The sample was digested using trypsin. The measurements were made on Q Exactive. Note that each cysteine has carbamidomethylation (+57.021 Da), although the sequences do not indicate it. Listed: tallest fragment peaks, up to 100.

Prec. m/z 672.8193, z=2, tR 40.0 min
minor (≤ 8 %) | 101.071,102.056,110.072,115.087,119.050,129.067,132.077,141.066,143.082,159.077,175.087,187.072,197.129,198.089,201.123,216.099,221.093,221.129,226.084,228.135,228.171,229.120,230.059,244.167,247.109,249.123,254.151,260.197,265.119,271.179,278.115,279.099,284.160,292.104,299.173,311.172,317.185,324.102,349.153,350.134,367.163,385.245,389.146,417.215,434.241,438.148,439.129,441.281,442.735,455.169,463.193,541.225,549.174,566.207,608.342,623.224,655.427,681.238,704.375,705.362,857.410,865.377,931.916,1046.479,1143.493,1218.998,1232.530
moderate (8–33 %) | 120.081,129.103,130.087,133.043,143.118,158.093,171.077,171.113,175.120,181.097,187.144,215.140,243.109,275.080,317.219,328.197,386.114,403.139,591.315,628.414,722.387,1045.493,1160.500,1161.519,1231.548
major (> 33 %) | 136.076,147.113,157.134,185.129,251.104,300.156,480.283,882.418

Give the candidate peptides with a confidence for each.
LADYCNQYGIK
How sure: confident

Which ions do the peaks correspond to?
- imm Q, 101.071
- y1-H2O, 129.103
- y1-NH3, 130.087
- imm C(cam), 133.043
- imm Y, 136.076
- int(GI-CO), 143.118
- y1, 147.113
- a2, 157.134
- int(AD-CO), 159.077
- int(GI), 171.113
- b2, 185.129
- int(AD), 187.072
- int(YG), 221.093
- int(NQ), 243.109
- int(DY-CO), 251.104
- y2, 260.197
- int(CN), 275.080
- int(DY), 279.099
- b3, 300.156
- y3, 317.219
- int(YC), 324.102
- int(QYG), 349.153
- int(ADY), 350.134
- int(CNQ), 403.139
- int(YCN), 438.148
- int(DYC), 439.129
- int(NQYG), 463.193
- y4, 480.283
- int(YCNQ), 566.207
- y5-NH3, 591.315
- y5, 608.342
- y6-NH3, 705.362
- y6, 722.387
- y7, 882.418
- y9, 1160.500
- y10, 1231.548

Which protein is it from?
ABC transporter substrate-binding protein (HMPREF9195_00398, A0AA87TH68, Treponema medium), residues 260 to 270.

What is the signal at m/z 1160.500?
The peak at m/z 1160.500 is assigned to y9, which represents the last 9 residues (DYCNQYGIK), charge 1+.

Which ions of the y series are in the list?
y1, y2, y3, y4, y5, y6, y7, y9 and y10.